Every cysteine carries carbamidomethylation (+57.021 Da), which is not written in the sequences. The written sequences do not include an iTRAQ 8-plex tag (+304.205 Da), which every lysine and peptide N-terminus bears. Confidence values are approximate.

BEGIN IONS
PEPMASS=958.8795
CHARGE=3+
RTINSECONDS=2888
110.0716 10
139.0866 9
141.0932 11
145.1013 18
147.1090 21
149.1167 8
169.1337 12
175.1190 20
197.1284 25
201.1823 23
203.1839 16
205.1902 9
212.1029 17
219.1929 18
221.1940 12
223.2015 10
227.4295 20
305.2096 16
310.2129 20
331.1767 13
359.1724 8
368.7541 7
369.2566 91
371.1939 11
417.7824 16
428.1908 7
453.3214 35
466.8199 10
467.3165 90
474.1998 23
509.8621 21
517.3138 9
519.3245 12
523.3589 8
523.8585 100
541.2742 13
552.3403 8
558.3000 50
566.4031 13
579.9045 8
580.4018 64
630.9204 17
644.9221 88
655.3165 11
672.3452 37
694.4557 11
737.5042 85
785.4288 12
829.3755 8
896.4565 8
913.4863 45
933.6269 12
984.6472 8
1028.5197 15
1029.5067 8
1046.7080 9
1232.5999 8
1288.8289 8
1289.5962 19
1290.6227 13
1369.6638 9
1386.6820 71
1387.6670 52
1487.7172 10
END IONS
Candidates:
1) KPVILEVTPGGFDQINPATNR (high)
Modifications: only the fixed ones | Monoisotopic mass: 2873.6225 Da | Precursor error: -2.0 ppm | Explained intensity: 68% | Backbone bonds with an ion: 16 of 20 | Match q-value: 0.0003 | Precursor neutral mass: 2873.617 Da
Peak labels: int. PV-28 169.13, y1 175.12, int. PV 197.13, int. NP 212.10, cleaved tag 305.21, int. PVI 310.21, int. PGGF 359.17, b1^2+ 369.26, b2^2+ 417.78, b3^2+ 467.32, b4^2+ 523.86, y5-17 541.27, int. PVILE 552.34, y5 558.30, b5^2+ 580.40, b6^2+ 644.92, y6-17 655.32, y6 672.35, b7^2+ 694.46, b1 737.50, y7 785.43, y8-17 896.46, y8 913.49, b3 933.63, y9 1028.52, b4 1046.71, y11 1232.60, b6 1288.83, y12 1289.60, y13-17 1369.66, y13 1386.68, y14 1487.72

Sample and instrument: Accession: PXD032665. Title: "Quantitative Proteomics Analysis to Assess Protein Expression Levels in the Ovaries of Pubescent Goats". This one is from Capra hircus. Conditions of this sample: strain: Anhui white goat; material: ovary; itraq mix: prepubertal and pubertal ovaries. Enzyme: trypsin. Tandem mass spectra were obtained on Q Exactive HF.